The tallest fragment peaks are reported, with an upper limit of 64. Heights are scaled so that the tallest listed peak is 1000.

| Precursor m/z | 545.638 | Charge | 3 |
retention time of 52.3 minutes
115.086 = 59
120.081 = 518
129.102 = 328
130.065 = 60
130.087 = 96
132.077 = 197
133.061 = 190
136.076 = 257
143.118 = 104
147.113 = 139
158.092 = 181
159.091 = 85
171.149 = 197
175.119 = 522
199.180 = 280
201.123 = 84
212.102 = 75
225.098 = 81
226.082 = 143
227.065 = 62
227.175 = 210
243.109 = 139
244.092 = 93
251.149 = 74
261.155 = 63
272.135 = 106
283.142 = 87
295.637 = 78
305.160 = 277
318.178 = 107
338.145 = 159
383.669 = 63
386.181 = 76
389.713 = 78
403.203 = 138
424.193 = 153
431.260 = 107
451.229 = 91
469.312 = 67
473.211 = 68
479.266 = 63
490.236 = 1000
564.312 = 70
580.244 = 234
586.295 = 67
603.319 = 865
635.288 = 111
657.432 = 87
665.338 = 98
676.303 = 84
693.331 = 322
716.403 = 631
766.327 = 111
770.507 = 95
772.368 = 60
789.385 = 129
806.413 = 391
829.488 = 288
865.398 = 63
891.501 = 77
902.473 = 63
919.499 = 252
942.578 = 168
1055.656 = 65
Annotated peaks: {"y1 +R": 175.119, "y3 +NN": 403.203, "y4 +S": 490.236, "y5 +L": 603.319, "y6 +L": 716.403, "y7 +I": 829.488, "y8 +L": 942.578, "y9 +L": 1055.656, "b2 +NQ": 243.109, "b5 +AEH": 580.244, "b6 +L": 693.331, "b7 +L": 806.413, "b8 +I": 919.499, "y1-NH3": 158.092, "y2-NH3": 272.135, "y3-NH3": 386.181, "y4-NH3": 473.211, "y5-NH3": 586.295, "b2-H2O": 225.098, "b2-NH3": 226.082, "b6-NH3": 676.303, "b7-NH3": 789.385, "b8-NH3": 902.473, "a6": 665.338, "a8": 891.501, "int(LL-CO)": 199.180, "int(LS)": 201.123, "int(LL)": 227.175, "int(HL)": 251.149, "int(AEH)": 338.145, "int(AEHL)": 451.229}
Proposed peptide: NQAEHLLILLSNNR - 0.99
Explained intensity: 63%; Backbone bonds with an ion: 9 of 13; Taxon: Phaeodactylum tricornutum; Precursor neutral mass: 1633.892 Da; Stretches of unproven order: N1-Q2, A3-H5

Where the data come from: The sample was obtained from Phaeodactylum tricornutum. Experimental condition: material: cells. Enzyme: trypsin. Acquisition instrument: Q Exactive Plus.